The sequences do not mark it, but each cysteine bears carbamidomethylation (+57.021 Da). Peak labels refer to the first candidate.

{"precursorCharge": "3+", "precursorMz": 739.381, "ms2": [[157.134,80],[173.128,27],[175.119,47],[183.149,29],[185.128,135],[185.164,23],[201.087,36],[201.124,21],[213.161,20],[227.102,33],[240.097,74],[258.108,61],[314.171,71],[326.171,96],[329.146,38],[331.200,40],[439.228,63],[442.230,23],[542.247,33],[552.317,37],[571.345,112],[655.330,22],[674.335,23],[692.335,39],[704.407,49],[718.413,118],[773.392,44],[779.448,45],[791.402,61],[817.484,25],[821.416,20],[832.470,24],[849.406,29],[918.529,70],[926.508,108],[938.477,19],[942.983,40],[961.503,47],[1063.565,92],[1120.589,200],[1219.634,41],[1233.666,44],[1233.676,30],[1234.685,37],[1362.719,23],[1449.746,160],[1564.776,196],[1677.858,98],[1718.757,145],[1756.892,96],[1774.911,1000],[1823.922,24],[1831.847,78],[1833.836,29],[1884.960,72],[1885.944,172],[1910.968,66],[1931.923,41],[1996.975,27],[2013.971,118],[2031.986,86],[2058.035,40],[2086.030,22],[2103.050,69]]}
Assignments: 175.119 is y1; 439.228 is y3; 552.317 is y4; 779.448 is y6; 926.508 is y7; 1063.565 is y8; 1120.589 is y9; 1233.676 is y10; 1362.719 is y11; 1449.746 is y12; 1564.776 is y13; 1677.858 is y14; 1774.911 is y15; 2103.050 is y18; 185.128 is b2; 314.171 is b3; 442.230 is b4; 1756.892 is y15-H2O; 1884.960 is y16-H2O; 1885.944 is y16-NH3; 942.983 is y16-H2O^2; 2086.030 is y18-NH3; 157.134 is a2; 201.087 is int. AE; 240.097 is int. EQ-H2O; 258.108 is int. EQ; 326.171 is int. PLD; 329.146 is int. AEQ; 542.247 is int. PLDSE; 655.330 is int. PLDSEL; 1234.685 is y10 iso1
Hits:
- IAEQPLDSELGHFNLITYR | 99%
Mods: none | Chemical formula: C100H154N26O31 | Theoretical neutral mass: 2215.1273 Da | Explained intensity: 67% | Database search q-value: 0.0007 | Observed mass: 2215.121 Da | Order not shown by the fragments: N14-L15, T17-Y18

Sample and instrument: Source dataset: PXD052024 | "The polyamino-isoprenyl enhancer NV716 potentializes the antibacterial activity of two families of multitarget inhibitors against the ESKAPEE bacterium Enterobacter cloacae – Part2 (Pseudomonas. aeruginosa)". The sample derives from Pseudomonas aeruginosa BWHPSA046. Conditions of this sample: strain: PAO1; material: total cell lysate; extract: streptavidin enrichment of desthiobiotin-clicked proteins. Protease used: trypsin. Spectra from Q Exactive Plus. Fragment m/z values are singly charged equivalents where a charge could be assigned, and as recorded otherwise.